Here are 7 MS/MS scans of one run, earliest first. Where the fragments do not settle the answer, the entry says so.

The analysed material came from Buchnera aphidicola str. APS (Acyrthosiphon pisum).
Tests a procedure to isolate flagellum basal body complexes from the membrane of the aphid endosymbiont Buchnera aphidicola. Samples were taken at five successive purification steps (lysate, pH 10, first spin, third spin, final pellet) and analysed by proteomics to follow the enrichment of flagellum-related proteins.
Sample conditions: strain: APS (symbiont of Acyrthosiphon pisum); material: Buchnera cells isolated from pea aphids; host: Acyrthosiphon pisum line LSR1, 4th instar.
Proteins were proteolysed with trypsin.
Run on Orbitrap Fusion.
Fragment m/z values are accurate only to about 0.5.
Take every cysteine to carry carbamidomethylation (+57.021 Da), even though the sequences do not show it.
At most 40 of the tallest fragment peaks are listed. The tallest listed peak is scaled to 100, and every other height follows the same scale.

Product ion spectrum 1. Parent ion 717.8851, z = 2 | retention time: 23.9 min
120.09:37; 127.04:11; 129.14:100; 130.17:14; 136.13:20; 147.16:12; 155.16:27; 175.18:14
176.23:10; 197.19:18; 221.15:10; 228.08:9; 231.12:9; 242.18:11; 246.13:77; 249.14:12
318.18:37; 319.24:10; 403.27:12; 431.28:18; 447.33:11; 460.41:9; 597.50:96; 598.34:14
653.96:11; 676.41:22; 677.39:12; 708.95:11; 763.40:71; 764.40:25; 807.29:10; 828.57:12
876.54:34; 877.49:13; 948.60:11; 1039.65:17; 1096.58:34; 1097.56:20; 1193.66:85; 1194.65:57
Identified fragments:
y1: 175.18
y2: 246.13
y4: 460.41
y6: 676.41
y7: 763.40
y8: 876.54
y9: 1039.65
y10: 1096.58
y11: 1193.66
y11^2: 597.50
y12^2: 653.96
b2: 242.18
b8-18: 828.57
precursor-18^2: 708.95
imm. Y: 136.13
y6 M+1: 677.39
y7 M+1: 764.40
y8 M+1: 877.49
y10 M+1: 1097.56
y11 M+1: 1194.65
Assignment: KIPGYISSEVDAR - firm
Matched intensity: 62%
Measured neutral mass: 1433.756 Da

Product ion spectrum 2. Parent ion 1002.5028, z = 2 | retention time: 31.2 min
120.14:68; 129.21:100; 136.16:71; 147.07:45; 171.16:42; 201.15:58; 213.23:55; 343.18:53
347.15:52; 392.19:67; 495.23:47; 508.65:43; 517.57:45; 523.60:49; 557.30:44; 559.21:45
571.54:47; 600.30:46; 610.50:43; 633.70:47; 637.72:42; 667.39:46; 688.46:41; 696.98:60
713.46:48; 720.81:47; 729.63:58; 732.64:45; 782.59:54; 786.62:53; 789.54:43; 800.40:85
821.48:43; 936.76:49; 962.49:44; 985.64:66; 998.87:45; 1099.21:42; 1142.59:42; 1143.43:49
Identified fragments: none
Assignment: unassigned
Measured neutral mass: 2002.991 Da

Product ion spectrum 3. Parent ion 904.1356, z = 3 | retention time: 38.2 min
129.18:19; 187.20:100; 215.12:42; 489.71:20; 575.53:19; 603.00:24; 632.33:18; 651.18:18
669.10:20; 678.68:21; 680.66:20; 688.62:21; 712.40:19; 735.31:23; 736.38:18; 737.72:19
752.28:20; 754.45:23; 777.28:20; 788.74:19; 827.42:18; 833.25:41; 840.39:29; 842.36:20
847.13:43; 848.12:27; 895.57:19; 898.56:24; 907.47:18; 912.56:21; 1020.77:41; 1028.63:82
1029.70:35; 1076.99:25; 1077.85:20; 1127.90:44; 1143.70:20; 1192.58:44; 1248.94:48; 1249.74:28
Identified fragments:
y5: 575.53
y6: 688.62
y9: 1028.63
y10: 1143.70
y16^2: 912.56
y18^2: 1020.77
y19^2: 1076.99
y20^2: 1127.90
y20^3: 752.28
y22^2: 1248.94
b2: 215.12
b15^2: 842.36
b17^3: 632.33
a2: 187.20
y22^3 or b15-18^2: 833.25
y21^2 or b11-18: 1192.58
precursor-18^3: 898.56
y9 M+1: 1029.70
Assignment: TILETLSEHADTQKDPNELTSIVR - good
Matched intensity: 58%
Measured neutral mass: 2709.385 Da

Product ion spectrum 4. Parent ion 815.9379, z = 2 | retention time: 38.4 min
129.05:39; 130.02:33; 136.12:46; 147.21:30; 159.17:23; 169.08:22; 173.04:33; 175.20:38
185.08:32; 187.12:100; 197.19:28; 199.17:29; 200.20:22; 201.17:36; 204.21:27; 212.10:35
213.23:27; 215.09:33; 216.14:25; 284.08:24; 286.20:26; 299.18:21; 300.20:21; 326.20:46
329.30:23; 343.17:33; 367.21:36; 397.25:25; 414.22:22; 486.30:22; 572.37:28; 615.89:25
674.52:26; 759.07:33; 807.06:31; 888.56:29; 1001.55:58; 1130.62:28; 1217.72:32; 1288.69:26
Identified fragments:
y1: 147.21
y7: 888.56
y8: 1001.55
b2: 215.09
y1-18: 129.05
b2-18: 197.19
b3-17: 299.18
a2: 187.12
precursor-18^2: 807.06
imm. Y: 136.12
Assignment: TITNTVITTYQTFK - fair
Measured neutral mass: 1629.861 Da

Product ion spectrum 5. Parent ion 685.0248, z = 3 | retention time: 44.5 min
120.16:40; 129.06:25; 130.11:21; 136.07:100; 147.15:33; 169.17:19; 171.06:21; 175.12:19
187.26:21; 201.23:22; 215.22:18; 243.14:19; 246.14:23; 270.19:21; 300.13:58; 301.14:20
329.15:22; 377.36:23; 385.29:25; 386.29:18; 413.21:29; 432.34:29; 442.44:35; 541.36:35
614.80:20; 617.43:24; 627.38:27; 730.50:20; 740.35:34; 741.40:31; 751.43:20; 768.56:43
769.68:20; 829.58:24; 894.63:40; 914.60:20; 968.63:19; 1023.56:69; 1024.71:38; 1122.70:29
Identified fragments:
y1: 147.15
y2: 246.14
y4: 432.34
y8: 894.63
y9: 1023.56
y10: 1122.70
b2: 171.06
b3: 300.13
b4: 413.21
b7: 768.56
y1-18: 129.06
b7-17: 751.43
b8-17: 914.60
b11-18^2: 614.80
imm. F: 120.16
imm. Y: 136.07
b7 M+1: 769.68
y9 M+1: 1024.71
Assignment: IGEIIQNYVESNNFSVVK - firm
Matched intensity: 56%
Measured neutral mass: 2052.053 Da

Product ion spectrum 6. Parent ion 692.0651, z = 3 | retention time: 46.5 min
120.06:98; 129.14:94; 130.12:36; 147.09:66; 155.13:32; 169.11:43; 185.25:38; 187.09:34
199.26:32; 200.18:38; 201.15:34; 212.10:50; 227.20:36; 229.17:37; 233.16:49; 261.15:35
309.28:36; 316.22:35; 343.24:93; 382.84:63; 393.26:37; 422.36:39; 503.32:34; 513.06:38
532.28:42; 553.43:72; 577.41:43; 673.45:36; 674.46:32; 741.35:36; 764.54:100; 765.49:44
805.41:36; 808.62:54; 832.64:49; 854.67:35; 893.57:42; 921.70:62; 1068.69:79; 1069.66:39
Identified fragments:
y1: 147.09
y3: 343.24
y5: 553.43
y7: 764.54
y8: 893.57
y10^2: 577.41
b7: 808.62
b8: 921.70
b9: 1068.69
y1-18: 129.14
b2-18: 227.20
imm. F: 120.06
y7 M+1: 765.49
b9 M+1: 1069.66
Assignment: LMLLHEALFIEPNPIPVK - good
Matched intensity: 48%
Measured neutral mass: 2073.173 Da

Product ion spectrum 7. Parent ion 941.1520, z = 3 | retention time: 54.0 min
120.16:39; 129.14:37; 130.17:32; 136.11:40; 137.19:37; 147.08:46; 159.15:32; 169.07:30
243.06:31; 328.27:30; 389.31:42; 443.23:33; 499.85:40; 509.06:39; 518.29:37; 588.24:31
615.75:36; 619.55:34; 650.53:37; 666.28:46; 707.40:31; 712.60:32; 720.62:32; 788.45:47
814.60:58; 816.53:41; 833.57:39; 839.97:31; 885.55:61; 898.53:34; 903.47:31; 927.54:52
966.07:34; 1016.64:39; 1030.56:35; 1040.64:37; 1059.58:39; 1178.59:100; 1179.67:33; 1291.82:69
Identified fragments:
y1: 147.08
y3: 389.31
y4: 518.29
y6: 720.62
y7: 833.57
y10: 1178.59
y11: 1291.82
b5: 588.24
b7: 816.53
b9: 1016.64
b9^2: 509.06
y1-18: 129.14
b8 or y17^2: 903.47
y10 M+1: 1179.67
Assignment: KAM[Oxidation]LQDISILTGGSVISEELAMELEK - good
Matched intensity: 38%
Measured neutral mass: 2820.434 Da